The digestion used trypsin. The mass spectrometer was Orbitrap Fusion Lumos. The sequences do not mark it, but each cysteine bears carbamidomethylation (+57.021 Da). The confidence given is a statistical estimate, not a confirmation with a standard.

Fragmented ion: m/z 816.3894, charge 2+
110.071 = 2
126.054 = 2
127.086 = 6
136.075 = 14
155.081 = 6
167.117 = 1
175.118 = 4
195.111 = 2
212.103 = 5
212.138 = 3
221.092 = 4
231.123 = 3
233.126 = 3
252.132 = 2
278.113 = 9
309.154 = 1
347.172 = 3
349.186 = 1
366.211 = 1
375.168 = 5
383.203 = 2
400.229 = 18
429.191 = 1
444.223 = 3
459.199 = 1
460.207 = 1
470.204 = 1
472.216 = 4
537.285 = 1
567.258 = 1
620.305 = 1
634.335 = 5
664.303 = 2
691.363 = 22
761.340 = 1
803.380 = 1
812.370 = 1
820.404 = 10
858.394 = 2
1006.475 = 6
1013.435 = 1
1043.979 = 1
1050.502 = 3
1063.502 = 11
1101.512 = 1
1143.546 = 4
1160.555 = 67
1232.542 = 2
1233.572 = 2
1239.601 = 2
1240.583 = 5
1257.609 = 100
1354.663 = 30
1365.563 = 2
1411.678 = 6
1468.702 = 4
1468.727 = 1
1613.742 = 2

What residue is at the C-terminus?
R = arginine.

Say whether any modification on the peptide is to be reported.
None.

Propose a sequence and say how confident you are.
YGGPPPGWEGPHPQR
Confidence: 99%
Next best: none in contention

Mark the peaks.
mz,ion
1257.609,y11+
1160.555,y10+
1354.663,y12+
691.363,y6+
400.229,y3+
136.075,Y immonium
1063.502,y9+
820.404,y7+
278.113,b3+
127.086,internal GP-CO
1006.475,y8+
1411.678,y13+
155.081,internal GP
375.168,b4+
212.103,internal GGP
1240.583,y11-NH3+
634.335,y5+
472.216,b5+
221.092,b2+
1468.702,y14+
175.118,y1+
444.223,a5+
347.172,a4+
1232.542,b12+
195.111,internal PP
1239.601,y11-H2O+
110.071,H immonium
252.132,internal GPP
383.203,y3-NH3+
664.303,internal PPPGWE
470.204,internal PGWE
537.285,y4+
620.305,y11-H2O++
167.117,internal PP-CO
812.370,b8+
349.186,internal GPPP
309.154,internal GGPP
803.380,y7-NH3+

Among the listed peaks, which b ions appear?
b2, b3, b4, b5, b8 and b12.

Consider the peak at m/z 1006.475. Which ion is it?
m/z 1006.475 is y8+: the last 8 residues (WEGPHPQR), charge 1+.